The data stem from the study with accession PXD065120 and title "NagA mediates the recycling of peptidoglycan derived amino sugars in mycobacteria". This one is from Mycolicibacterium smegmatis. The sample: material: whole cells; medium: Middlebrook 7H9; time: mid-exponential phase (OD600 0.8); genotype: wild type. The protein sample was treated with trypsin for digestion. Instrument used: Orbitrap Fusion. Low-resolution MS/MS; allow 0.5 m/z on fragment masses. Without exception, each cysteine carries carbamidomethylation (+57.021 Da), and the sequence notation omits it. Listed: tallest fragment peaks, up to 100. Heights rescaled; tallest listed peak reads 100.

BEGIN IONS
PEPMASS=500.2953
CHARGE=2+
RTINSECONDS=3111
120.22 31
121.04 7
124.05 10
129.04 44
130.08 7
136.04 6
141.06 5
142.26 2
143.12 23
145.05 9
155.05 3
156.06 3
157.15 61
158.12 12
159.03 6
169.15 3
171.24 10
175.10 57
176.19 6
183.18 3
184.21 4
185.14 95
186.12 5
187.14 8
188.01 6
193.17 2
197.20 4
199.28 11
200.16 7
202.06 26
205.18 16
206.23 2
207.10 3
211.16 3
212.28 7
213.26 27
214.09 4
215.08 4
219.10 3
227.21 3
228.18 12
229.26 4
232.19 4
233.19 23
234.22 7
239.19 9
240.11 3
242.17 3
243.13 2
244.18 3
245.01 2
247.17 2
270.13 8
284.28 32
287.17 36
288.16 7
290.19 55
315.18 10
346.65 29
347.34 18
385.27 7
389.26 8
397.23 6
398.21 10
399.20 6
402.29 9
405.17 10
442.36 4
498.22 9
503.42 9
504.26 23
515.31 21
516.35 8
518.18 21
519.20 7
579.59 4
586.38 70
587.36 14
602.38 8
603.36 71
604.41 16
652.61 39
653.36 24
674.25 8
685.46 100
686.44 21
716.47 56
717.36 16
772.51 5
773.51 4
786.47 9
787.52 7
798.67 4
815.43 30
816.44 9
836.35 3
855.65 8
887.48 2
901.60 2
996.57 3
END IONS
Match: ALVIVVDDR [almost certain]
Chemical formula: C44H78N12O14
Calculated mass: 998.5760 Da
Matched intensity: 36%
Cleavages seen: 7 of 8
Residues the ladder does not order: A1-L2
Fragment annotation:
157.15 → a_2 or y_1-H2O
175.10 → y_1
185.14 → b_2
284.28 → b_3
290.19 → y_2
397.23 → b_4
405.17 → y_3
504.26 → y_4
603.36 → y_5
604.41 → y_5 iso1
716.47 → y_6
717.36 → y_6 iso1
815.43 → y_7
816.44 → y_7 iso1